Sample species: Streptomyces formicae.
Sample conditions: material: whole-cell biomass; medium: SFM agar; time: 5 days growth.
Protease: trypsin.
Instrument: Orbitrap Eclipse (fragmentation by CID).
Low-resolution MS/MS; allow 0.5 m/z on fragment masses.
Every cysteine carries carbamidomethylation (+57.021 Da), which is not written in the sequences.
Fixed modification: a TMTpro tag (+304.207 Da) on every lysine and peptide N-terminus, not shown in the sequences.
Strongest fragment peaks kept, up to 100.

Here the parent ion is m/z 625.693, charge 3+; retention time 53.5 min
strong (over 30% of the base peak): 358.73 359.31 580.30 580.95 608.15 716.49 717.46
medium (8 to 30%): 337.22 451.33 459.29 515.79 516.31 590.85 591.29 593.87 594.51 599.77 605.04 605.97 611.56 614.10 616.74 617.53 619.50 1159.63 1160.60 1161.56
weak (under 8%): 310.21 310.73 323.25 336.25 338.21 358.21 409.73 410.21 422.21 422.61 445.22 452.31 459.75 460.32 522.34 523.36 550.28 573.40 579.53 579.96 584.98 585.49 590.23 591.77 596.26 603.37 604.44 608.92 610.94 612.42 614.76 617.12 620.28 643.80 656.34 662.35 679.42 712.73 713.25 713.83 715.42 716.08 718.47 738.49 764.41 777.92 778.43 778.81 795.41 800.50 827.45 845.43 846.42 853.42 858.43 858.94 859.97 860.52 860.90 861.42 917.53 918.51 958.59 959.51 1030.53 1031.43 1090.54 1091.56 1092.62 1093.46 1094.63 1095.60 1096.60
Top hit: HM(+15.99)GTAVLEPPAK
Certainty: secure, 98%
Bond coverage: 6 of 11 | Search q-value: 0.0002 | Neutral mass: 1874.057 Da | Residues whose order the peaks leave open: H1-V6
Assigned peaks:
451.33  y1
522.34  y2
619.50  y3
716.49  y4
358.73  y4(2+)
845.43  y5
958.59  y6
917.53  b6
459.29  b6(2+)
1030.53  b7
515.79  b7(2+)
1159.63  b8
580.30  b8(2+)
452.31  y1 M+1
846.42  y5 M+1